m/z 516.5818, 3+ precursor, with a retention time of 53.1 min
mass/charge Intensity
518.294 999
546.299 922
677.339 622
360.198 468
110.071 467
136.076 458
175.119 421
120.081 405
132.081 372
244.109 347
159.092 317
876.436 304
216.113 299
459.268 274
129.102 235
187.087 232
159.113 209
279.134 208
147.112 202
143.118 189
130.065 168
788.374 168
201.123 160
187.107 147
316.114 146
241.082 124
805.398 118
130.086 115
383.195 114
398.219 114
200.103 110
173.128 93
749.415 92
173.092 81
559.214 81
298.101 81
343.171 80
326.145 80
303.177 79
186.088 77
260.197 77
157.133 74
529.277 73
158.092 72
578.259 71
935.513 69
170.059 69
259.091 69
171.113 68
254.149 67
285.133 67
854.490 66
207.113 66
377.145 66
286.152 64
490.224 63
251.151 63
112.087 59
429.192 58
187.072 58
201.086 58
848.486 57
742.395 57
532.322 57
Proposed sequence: GWEEGIAQMSVGQR - 0.99
Mods: none; Monoisotopic mass: 1546.7198 Da; Precursor error: +2.4 ppm; Share of listed intensity explained: 51%; Bond coverage: 10 of 13; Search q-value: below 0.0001; Residues whose order the peaks leave open: G1-W2, E3-G5
Fragment matches: y1 = 175.119; y2 = 303.177; y3 = 360.198; y4 = 459.268; y5 = 546.299; y6 = 677.339; y7 = 805.398; y8 = 876.436; b2 = 244.109; b5 = 559.214; y1-NH3 = 158.092; y2-NH3 = 286.152; y3-NH3 = 343.171; y5-NH3 = 529.277; y7-NH3 = 788.374; a2 = 216.113; int GI-CO = 143.118; int SV-CO = 159.113; int GI = 171.113; int GQ = 186.088; int EG = 187.072; int SV = 187.107; int AQ = 200.103; int EE-H2O = 241.082; int EE = 259.091; int EEG-H2O = 298.101; int EEG = 316.114; immonium R-NH3 = 112.087; immonium W = 159.092

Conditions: Derived from Ovis aries. Conditions of this sample: strain: hair sheep. Proteins were digested with trypsin. Instrument: Q Exactive Plus.